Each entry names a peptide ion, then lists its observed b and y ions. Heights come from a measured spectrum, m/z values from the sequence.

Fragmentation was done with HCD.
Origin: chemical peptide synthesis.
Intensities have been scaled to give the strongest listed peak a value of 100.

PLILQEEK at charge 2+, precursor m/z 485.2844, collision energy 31
147.113 -> 20 y1
211.144 -> 73 b2
276.155 -> 14 y2
324.228 -> 21 b3
405.198 -> 9 y3
437.312 -> 3 b4
533.257 -> 14 y4
565.371 -> 2 b5
646.341 -> 51 y5
694.413 -> 3 b6
759.425 -> 100 y6
872.509 -> 46 y7

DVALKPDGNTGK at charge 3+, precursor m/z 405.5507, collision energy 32
147.113 -> 89 y1
204.134 -> 92 y2
215.103 -> 100 b2
286.140 -> 11 b3
344.667 -> 8 y7^2
408.714 -> 19 y8^2
476.246 -> 13 y5
500.775 -> 7 y10^2
591.273 -> 16 y6
688.326 -> 71 y7
816.421 -> 11 y8

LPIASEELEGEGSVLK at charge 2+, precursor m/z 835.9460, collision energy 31
147.113 -> 30 y1
211.144 -> 100 b2
260.197 -> 38 y2
324.228 -> 26 b3
359.265 -> 17 y3
395.265 -> 38 b4
446.297 -> 9 y4
503.319 -> 28 y5
611.340 -> 7 b6
632.361 -> 7 y6
689.383 -> 46 y7
740.383 -> 14 b7
779.404 -> 52 y15^2
818.425 -> 41 y8
853.467 -> 9 b8
931.509 -> 21 y9
982.509 -> 8 b9
1060.552 -> 23 y10
1189.595 -> 28 y11
1276.627 -> 58 y12
1347.664 -> 74 y13
1460.748 -> 23 y14

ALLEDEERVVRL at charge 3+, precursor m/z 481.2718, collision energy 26
185.128 -> 8 b2
288.203 -> 1 y2
298.213 -> 1 b3
321.724 -> 1 y5^2
386.245 -> 1 y6^2
450.767 -> 2 y7^2
486.340 -> 1 y4
508.280 -> 8 y8^2
572.801 -> 34 y9^2
629.344 -> 100 y10^2
655.857 -> 1 b11^2
685.886 -> 6 y11^2

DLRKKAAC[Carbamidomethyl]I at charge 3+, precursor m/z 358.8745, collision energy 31
132.102 -> 78 y1
229.118 -> 11 b2
321.208 -> 22 b5^2
356.727 -> 43 b6^2
385.219 -> 27 b3
392.245 -> 100 b7^2
423.753 -> 14 y7^2
472.261 -> 82 b8^2
513.314 -> 39 b4
641.409 -> 38 b5
712.446 -> 32 b6
783.484 -> 21 b7

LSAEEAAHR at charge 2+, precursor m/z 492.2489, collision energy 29
175.119 -> 19 y1
201.123 -> 40 b2
272.160 -> 5 b3
292.151 -> 2 y5^2
312.178 -> 14 y2
356.672 -> 10 y6^2
383.215 -> 24 y3
392.191 -> 68 y7^2
401.203 -> 8 b4
435.707 -> 92 y8^2
454.252 -> 48 y4
530.246 -> 3 b5
583.295 -> 64 y5
601.283 -> 1 b6
672.320 -> 1 b7
712.337 -> 63 y6
783.374 -> 100 y7
809.379 -> 4 b8
870.406 -> 73 y8

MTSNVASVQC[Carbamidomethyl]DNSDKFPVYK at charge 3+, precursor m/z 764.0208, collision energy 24
147.113 -> 5 y1
310.176 -> 14 y2
320.127 -> 13 b3
391.234 -> 1 y6^2
409.245 -> 1 y3
434.170 -> 8 b4
506.297 -> 16 y4
533.239 -> 21 b5
549.285 -> 3 y9^2
604.276 -> 4 b6
606.798 -> 1 y10^2
653.366 -> 3 y5
686.814 -> 5 y11^2
750.843 -> 13 y12^2
781.461 -> 4 y6
800.377 -> 10 y13^2
843.893 -> 35 y14^2
879.412 -> 100 y15^2
896.488 -> 1 y7
928.946 -> 22 y16^2
983.520 -> 2 y8
985.967 -> 24 y17^2
1029.484 -> 1 y18^2
1097.563 -> 3 y9
1212.589 -> 2 y10
1372.620 -> 3 y11
1500.679 -> 2 y12
1599.747 -> 1 y13
1686.779 -> 1 y14

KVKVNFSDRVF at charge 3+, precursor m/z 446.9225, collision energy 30
166.086 -> 14 y1
228.171 -> 14 b2
265.155 -> 2 y2
285.192 -> 1 b5^2
312.161 -> 3 y5^2
356.266 -> 2 b3
358.726 -> 2 b6^2
385.695 -> 5 y6^2
402.242 -> 1 b7^2
421.256 -> 15 y3
455.334 -> 5 b4
459.756 -> 2 b8^2
536.283 -> 41 y4
537.806 -> 3 b9^2
556.298 -> 27 y9^2
569.377 -> 3 b5
587.341 -> 2 b10^2
605.833 -> 47 y10^2
623.315 -> 100 y5
716.445 -> 1 b6
770.383 -> 26 y6
884.426 -> 13 y7
983.495 -> 15 y8

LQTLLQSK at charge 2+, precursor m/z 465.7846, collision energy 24
147.113 -> 5 y1
234.145 -> 5 y2
242.150 -> 58 b2
343.198 -> 7 b3
362.203 -> 5 y3
409.243 -> 9 y7^2
456.282 -> 4 b4
475.287 -> 10 y4
588.372 -> 11 y5
689.419 -> 100 y6
817.478 -> 7 y7

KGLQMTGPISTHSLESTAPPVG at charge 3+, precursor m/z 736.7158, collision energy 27
175.108 -> 1 y2
272.160 -> 17 y3
369.213 -> 100 y4
407.218 -> 1 b8^2
440.250 -> 2 y5
558.307 -> 1 b5
626.329 -> 2 b12^2
669.845 -> 4 b13^2
716.376 -> 2 b7
726.387 -> 5 b14^2
790.909 -> 14 b15^2
825.920 -> 2 y17^2
834.425 -> 5 b16^2
884.949 -> 10 b17^2
920.467 -> 72 b18^2
968.993 -> 5 b19^2

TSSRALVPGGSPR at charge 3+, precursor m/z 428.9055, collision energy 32
175.119 -> 8 y1
180.106 -> 1 y3^2
189.087 -> 2 b2
216.614 -> 1 b4^2
252.132 -> 2 b5^2
272.172 -> 5 y2
285.653 -> 84 y6^2
308.674 -> 3 b6^2
358.208 -> 1 b7^2
359.204 -> 2 y3
416.225 -> 16 y4
432.220 -> 6 b4
473.247 -> 91 y5
503.257 -> 14 b5
548.815 -> 4 y11^2
570.299 -> 100 y6
592.331 -> 3 y12^2
616.341 -> 66 b6
669.368 -> 1 y7
715.410 -> 39 b7
853.489 -> 1 y9

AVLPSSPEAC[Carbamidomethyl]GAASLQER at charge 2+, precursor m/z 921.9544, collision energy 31
171.113 -> 21 b2
175.119 -> 11 y1
284.197 -> 10 b3
304.162 -> 4 y2
432.220 -> 6 y3
545.304 -> 5 y4
632.336 -> 10 y5
644.801 -> 40 y12^2
688.317 -> 20 y13^2
703.373 -> 10 y6
780.360 -> 100 y15^2
831.432 -> 23 y8
836.902 -> 19 y16^2
991.463 -> 21 y9
1062.500 -> 19 y10
1288.595 -> 73 y12
1375.627 -> 13 y13
1462.659 -> 11 y14
1559.712 -> 34 y15